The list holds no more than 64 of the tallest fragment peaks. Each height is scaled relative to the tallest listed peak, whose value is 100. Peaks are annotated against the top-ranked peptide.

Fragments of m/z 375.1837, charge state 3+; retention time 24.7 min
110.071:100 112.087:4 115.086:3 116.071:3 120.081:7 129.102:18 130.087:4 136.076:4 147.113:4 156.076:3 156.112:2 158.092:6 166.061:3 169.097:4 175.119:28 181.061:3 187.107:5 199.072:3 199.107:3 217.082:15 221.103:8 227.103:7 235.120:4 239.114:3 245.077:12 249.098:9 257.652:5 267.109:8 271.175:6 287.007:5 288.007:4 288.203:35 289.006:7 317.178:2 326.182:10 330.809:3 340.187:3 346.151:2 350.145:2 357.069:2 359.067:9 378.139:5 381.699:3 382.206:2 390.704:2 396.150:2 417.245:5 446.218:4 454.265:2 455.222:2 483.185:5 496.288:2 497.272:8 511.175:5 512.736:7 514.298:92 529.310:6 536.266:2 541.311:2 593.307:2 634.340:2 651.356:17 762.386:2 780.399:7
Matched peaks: 175.119 y1 +R; 288.203 y2 +L; 417.245 y3 +E; 514.298 y4 +P; 257.652 y4++; 651.356 y5 +H; 326.182 y5++; 780.399 y6 +E; 390.704 y6++; 455.222 y7++ +E; 512.736 y8++ +D; 158.092 y1-NH3; 271.175 y2-NH3; 496.288 y4-H2O; 497.272 y4-NH3; 317.178 y5-H2O++; 762.386 y6-H2O; 381.699 y6-H2O++; 446.218 y7-H2O++; 187.107 a2; 199.107 int(PE-CO); 217.082 int(DE-CO); 227.103 int(PE); 235.120 int(HP); 239.114 int(EH-CO); 245.077 int(DE); 249.098 int(EH-H2O); 267.109 int(EH); 340.187 int(PEL); 378.139 int(EEH-H2O); 396.150 int(EEH); 511.175 int(DEEH); 110.071 immonium H; 112.087 immonium R-NH3
What it could be: {"VDEEHPELR": "very strong, 99%"}
PTMs: none
Precursor error: -1.1 ppm
Matched intensity: 77%
From protein: Secernin 1 (SCRN1, A0A5F9CBZ6)
Location: 197-205
Taxon: Oryctolagus cuniculus
Measured neutral mass: 1122.529 Da

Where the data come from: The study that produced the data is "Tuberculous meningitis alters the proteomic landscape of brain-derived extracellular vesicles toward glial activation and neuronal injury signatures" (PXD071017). The analysed material came from Oryctolagus cuniculus. Recorded for this sample: material: brain-derived extracellular vesicles. Protein digestion was performed with trypsin. Acquisition instrument: Orbitrap Exploris 240.